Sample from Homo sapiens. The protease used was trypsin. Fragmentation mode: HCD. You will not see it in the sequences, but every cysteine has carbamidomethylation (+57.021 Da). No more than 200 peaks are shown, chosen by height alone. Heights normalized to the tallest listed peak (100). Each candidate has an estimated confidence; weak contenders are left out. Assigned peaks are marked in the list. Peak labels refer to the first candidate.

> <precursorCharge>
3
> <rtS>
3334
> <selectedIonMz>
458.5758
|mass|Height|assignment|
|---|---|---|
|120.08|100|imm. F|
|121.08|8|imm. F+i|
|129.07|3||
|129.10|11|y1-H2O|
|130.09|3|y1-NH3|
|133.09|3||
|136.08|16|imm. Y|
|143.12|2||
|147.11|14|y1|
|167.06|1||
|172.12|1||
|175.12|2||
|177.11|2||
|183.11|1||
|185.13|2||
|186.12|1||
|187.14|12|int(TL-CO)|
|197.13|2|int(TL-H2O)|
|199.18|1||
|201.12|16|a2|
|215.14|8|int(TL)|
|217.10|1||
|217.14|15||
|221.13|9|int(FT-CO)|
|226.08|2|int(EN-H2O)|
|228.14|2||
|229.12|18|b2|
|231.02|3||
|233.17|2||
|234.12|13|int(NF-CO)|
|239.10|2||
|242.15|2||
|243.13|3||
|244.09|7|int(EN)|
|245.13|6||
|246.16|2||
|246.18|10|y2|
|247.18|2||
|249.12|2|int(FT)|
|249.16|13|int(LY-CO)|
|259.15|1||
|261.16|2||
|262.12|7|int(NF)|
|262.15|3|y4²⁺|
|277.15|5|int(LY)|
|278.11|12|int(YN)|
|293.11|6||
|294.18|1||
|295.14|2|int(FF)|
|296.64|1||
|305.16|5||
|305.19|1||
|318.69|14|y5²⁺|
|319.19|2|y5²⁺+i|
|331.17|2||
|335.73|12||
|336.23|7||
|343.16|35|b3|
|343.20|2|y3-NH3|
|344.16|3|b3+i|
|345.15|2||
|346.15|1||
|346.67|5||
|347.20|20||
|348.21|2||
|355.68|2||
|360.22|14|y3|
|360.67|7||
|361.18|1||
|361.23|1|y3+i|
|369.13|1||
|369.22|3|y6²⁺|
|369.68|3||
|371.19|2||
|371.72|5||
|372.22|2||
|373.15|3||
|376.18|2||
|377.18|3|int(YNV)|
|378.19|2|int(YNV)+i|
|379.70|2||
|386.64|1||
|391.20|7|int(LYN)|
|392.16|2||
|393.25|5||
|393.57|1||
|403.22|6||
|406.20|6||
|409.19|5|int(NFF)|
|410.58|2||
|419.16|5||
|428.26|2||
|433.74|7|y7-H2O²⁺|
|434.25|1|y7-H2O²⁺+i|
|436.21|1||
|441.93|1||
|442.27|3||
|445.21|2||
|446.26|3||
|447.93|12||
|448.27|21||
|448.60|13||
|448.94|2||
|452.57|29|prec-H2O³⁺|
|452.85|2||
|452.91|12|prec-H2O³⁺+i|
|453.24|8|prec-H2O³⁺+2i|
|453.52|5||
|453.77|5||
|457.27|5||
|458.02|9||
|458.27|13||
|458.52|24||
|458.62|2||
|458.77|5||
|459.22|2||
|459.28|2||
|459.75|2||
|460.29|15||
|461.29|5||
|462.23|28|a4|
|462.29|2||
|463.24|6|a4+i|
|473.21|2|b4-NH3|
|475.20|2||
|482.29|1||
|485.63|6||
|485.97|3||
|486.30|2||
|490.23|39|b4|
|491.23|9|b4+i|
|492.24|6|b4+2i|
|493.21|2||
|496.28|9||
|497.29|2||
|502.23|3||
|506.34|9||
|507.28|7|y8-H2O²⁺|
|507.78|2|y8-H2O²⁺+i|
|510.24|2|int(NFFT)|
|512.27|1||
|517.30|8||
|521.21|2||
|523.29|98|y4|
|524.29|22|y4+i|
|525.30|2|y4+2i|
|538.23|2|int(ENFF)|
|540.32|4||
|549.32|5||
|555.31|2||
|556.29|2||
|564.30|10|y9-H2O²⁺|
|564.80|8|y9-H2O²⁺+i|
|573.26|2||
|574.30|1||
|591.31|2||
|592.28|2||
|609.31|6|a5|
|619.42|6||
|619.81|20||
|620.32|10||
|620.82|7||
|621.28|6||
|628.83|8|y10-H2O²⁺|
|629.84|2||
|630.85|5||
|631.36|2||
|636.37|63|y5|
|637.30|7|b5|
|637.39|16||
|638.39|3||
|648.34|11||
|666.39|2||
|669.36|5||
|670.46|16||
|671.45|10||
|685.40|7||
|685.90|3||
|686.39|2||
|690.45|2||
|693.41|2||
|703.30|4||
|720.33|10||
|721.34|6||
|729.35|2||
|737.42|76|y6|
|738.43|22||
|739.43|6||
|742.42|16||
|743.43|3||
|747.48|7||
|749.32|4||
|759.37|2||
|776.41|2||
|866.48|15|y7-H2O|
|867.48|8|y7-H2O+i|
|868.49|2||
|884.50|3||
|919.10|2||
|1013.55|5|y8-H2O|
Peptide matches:
#1 VENFFTLYNVK, probability 99%
Modifications: none; Precursor mass error: +2.1 ppm; Share of listed intensity explained: 58%; Bond coverage: 9 of 10; Protein match: Trafficking protein particle complex subunit 10 (TRAPPC10, P48553); Species: Homo sapiens; Order taken from the database: V1-E2